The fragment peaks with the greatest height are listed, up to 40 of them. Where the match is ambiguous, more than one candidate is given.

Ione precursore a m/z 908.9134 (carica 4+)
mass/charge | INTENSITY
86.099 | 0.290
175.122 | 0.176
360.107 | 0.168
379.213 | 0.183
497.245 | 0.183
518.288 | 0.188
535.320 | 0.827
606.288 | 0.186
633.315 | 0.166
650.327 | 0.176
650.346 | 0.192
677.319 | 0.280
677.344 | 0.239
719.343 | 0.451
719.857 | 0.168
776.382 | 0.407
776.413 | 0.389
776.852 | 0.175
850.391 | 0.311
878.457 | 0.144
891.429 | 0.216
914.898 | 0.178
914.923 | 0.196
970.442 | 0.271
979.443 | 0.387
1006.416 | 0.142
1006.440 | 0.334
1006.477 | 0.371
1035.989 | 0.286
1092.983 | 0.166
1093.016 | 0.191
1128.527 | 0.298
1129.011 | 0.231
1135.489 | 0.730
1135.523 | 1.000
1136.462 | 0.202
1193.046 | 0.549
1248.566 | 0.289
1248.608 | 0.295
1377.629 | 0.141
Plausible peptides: {"KADYQAVDDEIEANLEEFDISEDDIDDGFRR": "confident, 99%"}
PTMs: none; Formula: C154H230N40O62; Calculated monoisotopic mass: 3631.6074 Da; Error: +4.7 ppm; Intensity explained: 68%; Backbone bonds with an ion: 20 of 30; Species: Homo sapiens
Interpreted peaks: imm. L/I 86.099; y1+ 175.122; int DDE 360.107; y8++ 497.245; y4-NH3+ 518.288; y4+ 535.320; b5+ 606.288; y5-NH3+ 633.315; y5+ 650.346; b6+ 677.319; y12++ 719.343; b7+ 776.382; y13++ 776.852; y14++ 850.391; y7+ 878.457; b8+ 891.429; y15++ 914.898; y16-H2O++ 970.442; y16++ 979.443; b9+ 1006.440; y17++ 1035.989; y18++ 1092.983; y19++ 1128.527; b10+ 1135.489; y20++ 1193.046; b11+ 1248.566; b12+ 1377.629

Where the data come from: Organism of origin: Homo sapiens. Protein cleavage by trypsin. Instrument = TripleTOF 5600.